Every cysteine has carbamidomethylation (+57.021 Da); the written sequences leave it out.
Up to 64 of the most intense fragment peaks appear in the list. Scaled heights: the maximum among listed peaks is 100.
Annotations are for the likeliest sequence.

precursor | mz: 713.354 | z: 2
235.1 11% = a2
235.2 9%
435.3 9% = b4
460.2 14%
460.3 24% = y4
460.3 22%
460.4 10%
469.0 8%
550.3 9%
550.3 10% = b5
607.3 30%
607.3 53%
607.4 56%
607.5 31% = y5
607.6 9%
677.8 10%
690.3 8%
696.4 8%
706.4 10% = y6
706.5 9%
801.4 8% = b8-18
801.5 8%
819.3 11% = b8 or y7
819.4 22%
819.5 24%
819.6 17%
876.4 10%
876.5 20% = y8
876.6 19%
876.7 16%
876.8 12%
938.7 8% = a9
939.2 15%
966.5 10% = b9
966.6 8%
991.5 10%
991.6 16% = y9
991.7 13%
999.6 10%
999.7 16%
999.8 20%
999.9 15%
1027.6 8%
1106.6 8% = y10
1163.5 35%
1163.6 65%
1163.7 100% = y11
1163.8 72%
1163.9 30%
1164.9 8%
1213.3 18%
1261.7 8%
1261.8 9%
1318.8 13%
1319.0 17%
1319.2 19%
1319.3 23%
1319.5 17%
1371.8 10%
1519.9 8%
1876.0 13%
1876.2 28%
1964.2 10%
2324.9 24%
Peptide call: YVGDDGLVFGIDR, 0.99
Modified residues: none
Molecular formula: C64H96N16O21
Matched intensity: 23%
Bonds covered: 7 of 12
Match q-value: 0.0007
Protein match: Transketolase (tkt, A0AAE2EHI4)
Residues: 613-625
Residues the ladder does not order: Y1-V2, G6-L7, G10-R13

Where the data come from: Species listed for the study: Mycoplasmoides genitalium G37 and Mycoplasma mycoides subsp. capri str. GM12. Recorded for this sample: strain: JCVI-Syn3A; material: membrane-enriched cell fraction; genotype: synthetic minimal genome; medium: SP4 medium with 3 mg/mL maltose; time: stationary phase; extract: trypsin/Lys-C digest, C18 cleanup. The proteins were cleaved with trypsin. Source instrument: LTQ Orbitrap Velos Pro. Expect fragment mass errors of up to 0.5 m/z.